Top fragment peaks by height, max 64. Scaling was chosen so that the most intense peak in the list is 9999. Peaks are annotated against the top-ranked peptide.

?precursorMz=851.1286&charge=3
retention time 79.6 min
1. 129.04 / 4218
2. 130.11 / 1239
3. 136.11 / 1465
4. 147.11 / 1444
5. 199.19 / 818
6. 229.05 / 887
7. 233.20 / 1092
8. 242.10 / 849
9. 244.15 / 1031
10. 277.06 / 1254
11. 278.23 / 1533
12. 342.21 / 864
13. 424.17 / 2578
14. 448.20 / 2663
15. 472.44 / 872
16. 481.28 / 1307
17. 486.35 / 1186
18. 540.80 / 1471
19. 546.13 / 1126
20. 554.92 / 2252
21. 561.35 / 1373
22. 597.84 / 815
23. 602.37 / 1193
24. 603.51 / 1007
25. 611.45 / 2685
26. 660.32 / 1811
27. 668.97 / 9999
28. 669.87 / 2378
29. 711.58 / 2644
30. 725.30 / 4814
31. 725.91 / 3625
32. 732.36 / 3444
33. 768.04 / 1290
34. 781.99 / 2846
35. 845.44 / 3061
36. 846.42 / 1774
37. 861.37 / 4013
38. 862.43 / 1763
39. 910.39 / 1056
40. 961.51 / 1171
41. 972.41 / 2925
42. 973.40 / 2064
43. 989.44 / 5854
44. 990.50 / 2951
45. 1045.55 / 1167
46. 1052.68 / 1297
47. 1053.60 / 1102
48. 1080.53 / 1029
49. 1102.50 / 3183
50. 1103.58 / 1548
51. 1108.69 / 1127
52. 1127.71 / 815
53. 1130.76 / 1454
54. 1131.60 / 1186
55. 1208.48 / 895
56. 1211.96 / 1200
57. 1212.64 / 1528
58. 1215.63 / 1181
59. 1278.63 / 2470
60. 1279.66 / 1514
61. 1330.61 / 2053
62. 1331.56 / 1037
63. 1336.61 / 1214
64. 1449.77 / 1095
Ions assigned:
147.11	y1 +K
278.23	y2 +M
448.20	y4 +GL
561.35	y5 +I
732.36	y7 +GN
861.37	y8 +E
989.44	y9 +Q
1102.50	y10 +I
1215.63	y11 +L
1330.61	y12 +D
1130.76	y20²⁺
1211.96	y21²⁺ +Y
961.51	b8
481.28	b8²⁺
554.92	b9²⁺ +F
611.45	b10²⁺ +L
1336.61	b11 +D
668.97	b11²⁺
1449.77	b12 +L
725.30	b12²⁺
781.99	b13²⁺ +I
910.39	b15²⁺ +QE
1052.68	b18²⁺ +GNI
129.04	y1-H2O
972.41	y9-NH3
660.32	b11-NH3²⁺ or b11-H2O²⁺
1080.53	a9 or y19²⁺
845.44	parent-H2O³⁺
136.11	immonium Y
862.43	y8 13C
973.40	y9-NH3 13C
990.50	y9 13C
1103.58	y10 13C
1331.56	y12 13C
Best hit: KYTNRGLQFLDLIQEGNIGLMK (confident)
PTMs: none
Elemental formula: C114H187N31O33S
Calculated monoisotopic mass: 2550.3628 Da
Precursor error: +0.4 ppm
Bond coverage: 14 of 21
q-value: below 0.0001
Measured neutral mass: 2550.364 Da

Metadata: Digestion of the proteins employed trypsin. Spectra were acquired by HCD fragmentation; the instrument was Orbitrap Fusion. The fragment scans are low resolution (about ±0.5 m/z).